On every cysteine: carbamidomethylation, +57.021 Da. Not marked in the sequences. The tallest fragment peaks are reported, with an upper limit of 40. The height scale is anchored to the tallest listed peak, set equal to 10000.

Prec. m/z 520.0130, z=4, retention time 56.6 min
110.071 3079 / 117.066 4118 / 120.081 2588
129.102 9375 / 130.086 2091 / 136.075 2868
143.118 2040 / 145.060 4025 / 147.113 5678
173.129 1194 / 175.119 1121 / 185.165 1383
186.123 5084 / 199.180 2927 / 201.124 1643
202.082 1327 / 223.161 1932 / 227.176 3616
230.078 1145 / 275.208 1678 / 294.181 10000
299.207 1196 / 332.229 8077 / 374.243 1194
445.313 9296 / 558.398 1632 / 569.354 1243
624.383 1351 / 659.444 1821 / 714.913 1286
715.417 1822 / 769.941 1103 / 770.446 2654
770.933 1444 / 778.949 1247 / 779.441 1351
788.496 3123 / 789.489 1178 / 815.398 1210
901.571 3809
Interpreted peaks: y1 +K = 147.113 | y2 +K = 275.208 | y3 +G = 332.229 | y4 +I = 445.313 | y4 2+ = 223.161 | y5 +L = 558.398 | y6 +T = 659.444 | y8 +IE = 901.571 | y10 2+ +HV = 569.354 | y12 2+ +YQ = 714.913 | y13 2+ +Q = 778.949 | b2 +GS = 145.060 | y1-H2O = 129.102 | y1-NH3 = 130.086 | y11-H2O 2+ = 624.383 | y13-H2O 2+ = 769.941 | a2 = 117.066 | internal GK = 186.123 | internal LI-CO = 199.180 | internal SN = 202.082 | internal LI = 227.176 | internal ND = 230.078 | internal IGK = 299.207 | Imm-H = 110.071 | Imm-Y = 136.075 | y12 2+ iso1 = 715.417
ID: GSNDM(+15.99)QYQHVIETLIGKK
Assignment confidence: 0.99
Runners-up: none close
Modifications: oxidation on M5; Calculated monoisotopic mass: 2076.0310 Da; Backbone bonds with an ion: 11 of 17; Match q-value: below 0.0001; Organism: Mus musculus

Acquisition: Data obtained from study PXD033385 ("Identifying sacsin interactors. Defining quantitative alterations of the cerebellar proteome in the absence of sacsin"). The study covers Homo sapiens and Mus musculus. Experimental condition: strain: C57BL/6; material: cerebellum; genotype: Sacs knockout; extract: whole tissue lysate (8 M urea); method: Orbitrap Exploris 480. The peptides come from proteins digested with trypsin. Fragmentation: HCD.